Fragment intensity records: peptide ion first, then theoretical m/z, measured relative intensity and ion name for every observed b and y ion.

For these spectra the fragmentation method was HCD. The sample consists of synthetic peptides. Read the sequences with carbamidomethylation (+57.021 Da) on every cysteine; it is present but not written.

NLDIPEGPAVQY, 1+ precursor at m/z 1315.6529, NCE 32
860.415 ; intensité 100 <y8>
228.134 ; intensité 67 <b2>
343.161 ; intensité 56 <b3>
577.298 ; intensité 33 <y5>
634.320 ; intensité 32 <y6>
310.140 ; intensité 27 <y2>
409.208 ; intensité 11 <y3>
456.245 ; intensité 8 <b4>
973.499 ; intensité 6 <y9>
1006.520 ; intensité 3 <b10>
553.298 ; intensité 2 <b5>
739.362 ; intensité 2 <b7>
763.362 ; intensité 2 <y7>
907.452 ; intensité 2 <b9>

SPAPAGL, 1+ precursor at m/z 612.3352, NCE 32
357.213 ; intensité 100 <y4>
256.129 ; intensité 15 <b3>
428.250 ; intensité 15 <y5>
185.092 ; intensité 12 <b2>
260.160 ; intensité 8 <y3>
424.219 ; intensité 8 <b5>
353.182 ; intensité 5 <b4>
525.303 ; intensité 5 <y6>
481.241 ; intensité 4 <b6>
189.123 ; intensité 2 <y2>

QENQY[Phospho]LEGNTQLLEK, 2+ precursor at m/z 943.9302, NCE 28
902.494 ; intensité 100 <y8>
1144.621 ; intensité 73 <y10>
1031.537 ; intensité 66 <y9>
389.239 ; intensité 55 <y3>
502.324 ; intensité 52 <y4>
372.151 ; intensité 36 <b3>
276.155 ; intensité 31 <y2>
731.430 ; intensité 27 <y6>
147.113 ; intensité 15 <y1>
1387.651 ; intensité 15 <y11>
258.108 ; intensité 12 <b2>
630.382 ; intensité 9 <y5>

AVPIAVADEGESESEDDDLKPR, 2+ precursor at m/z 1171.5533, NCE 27
1086.501 ; intensité 100 <y20 2+>
452.287 ; intensité 17 <b5>
272.172 ; intensité 16 <y2>
1791.751 ; intensité 13 <y16>
513.351 ; intensité 11 <y4>
551.355 ; intensité 10 <b6>
1290.581 ; intensité 10 <y11>
1476.645 ; intensité 10 <y13>
381.250 ; intensité 8 <b4>
981.432 ; intensité 8 <y18 2+>
1720.714 ; intensité 8 <y15>
1074.506 ; intensité 7 <y9>
1605.688 ; intensité 7 <y14>
628.378 ; intensité 6 <y5>
400.267 ; intensité 5 <y3>
743.405 ; intensité 5 <y6>
268.166 ; intensité 4 <b3>
622.392 ; intensité 4 <b7>
866.462 ; intensité 4 <b9>
945.914 ; intensité 4 <y17 2+>
1890.820 ; intensité 4 <y17>
1961.857 ; intensité 4 <y18>
737.419 ; intensité 3 <b8>
858.432 ; intensité 3 <y7>
1052.526 ; intensité 3 <b11>
1203.549 ; intensité 3 <y10>
1419.623 ; intensité 3 <y12>
896.379 ; intensité 2 <y16 2+>
987.474 ; intensité 2 <y8>
1139.558 ; intensité 2 <b12>
1829.756 ; intensité 2 <b18>
171.113 ; intensité 1 <b2>
860.861 ; intensité 1 <y15 2+>
923.483 ; intensité 1 <b10>
1136.035 ; intensité 1 <y21 2+>
1714.729 ; intensité 1 <b17>
1942.840 ; intensité 1 <b19>

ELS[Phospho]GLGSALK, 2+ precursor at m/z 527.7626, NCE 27
475.287 ; intensité 100 <y5>
147.113 ; intensité 20 <y1>
812.391 ; intensité 20 <y8>
588.372 ; intensité 16 <y6>
645.393 ; intensité 14 <y7>
418.266 ; intensité 10 <y4>
260.197 ; intensité 9 <y2>
331.234 ; intensité 8 <y3>
243.134 ; intensité 6 <b2>
463.241 ; intensité 3 <y9 2+>
410.132 ; intensité 1 <b3>

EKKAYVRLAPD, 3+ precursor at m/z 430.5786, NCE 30
231.098 ; intensité 100 <y2>
530.319 ; intensité 94 <b9 2+>
571.320 ; intensité 8 <y5>
438.259 ; intensité 6 <b7 2+>
494.801 ; intensité 6 <b8 2+>
670.388 ; intensité 6 <y6>
302.135 ; intensité 4 <y3>
457.277 ; intensité 4 <b4>
134.045 ; intensité 2 <y1>
386.240 ; intensité 2 <b3>

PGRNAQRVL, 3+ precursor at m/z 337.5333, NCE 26
457.270 ; intensité 100 <y8 2+>
390.715 ; intensité 4 <b7 2+>
515.330 ; intensité 4 <y4>
387.271 ; intensité 3 <y3>
132.102 ; intensité 2 <y1>
428.759 ; intensité 2 <y7 2+>
440.249 ; intensité 2 <b8 2+>
586.367 ; intensité 2 <y5>
700.410 ; intensité 2 <y6>
213.116 ; intensité 1 <b4 2+>
425.226 ; intensité 1 <b4>

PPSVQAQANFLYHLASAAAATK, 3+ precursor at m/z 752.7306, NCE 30
690.378 ; intensité 100 <y8>
803.462 ; intensité 74 <y9>
470.764 ; intensité 63 <y10 2+>
727.365 ; intensité 63 <b13 2+>
940.521 ; intensité 57 <y10>
248.160 ; intensité 49 <y2>
933.979 ; intensité 43 <b18 2+>
893.448 ; intensité 40 <b9>
1040.516 ; intensité 37 <b10>
783.907 ; intensité 34 <b14 2+>
819.425 ; intensité 34 <b15 2+>
1103.584 ; intensité 34 <y11>
147.113 ; intensité 31 <y1>
619.341 ; intensité 31 <y7>
1316.663 ; intensité 31 <b12>
969.497 ; intensité 29 <b19 2+>
1153.600 ; intensité 26 <b11>
509.272 ; intensité 23 <b5>
708.367 ; intensité 23 <b7>
874.460 ; intensité 23 <y17 2+>
319.198 ; intensité 20 <y3>
898.460 ; intensité 20 <b17 2+>
1080.066 ; intensité 20 <y21 2+>
552.296 ; intensité 17 <y11 2+>
580.309 ; intensité 14 <b6>
779.405 ; intensité 14 <b8>
838.941 ; intensité 14 <y16 2+>
862.941 ; intensité 14 <b16 2+>
1005.016 ; intensité 14 <b20 2+>
381.213 ; intensité 11 <b4>
461.272 ; intensité 11 <y5>
682.372 ; intensité 11 <y13 2+>
938.489 ; intensité 9 <y18 2+>
282.145 ; intensité 6 <b3>
390.235 ; intensité 6 <y4>
532.309 ; intensité 6 <y6>
608.838 ; intensité 6 <y12 2+>
774.912 ; intensité 6 <y15 2+>
1031.539 ; intensité 6 <y20 2+>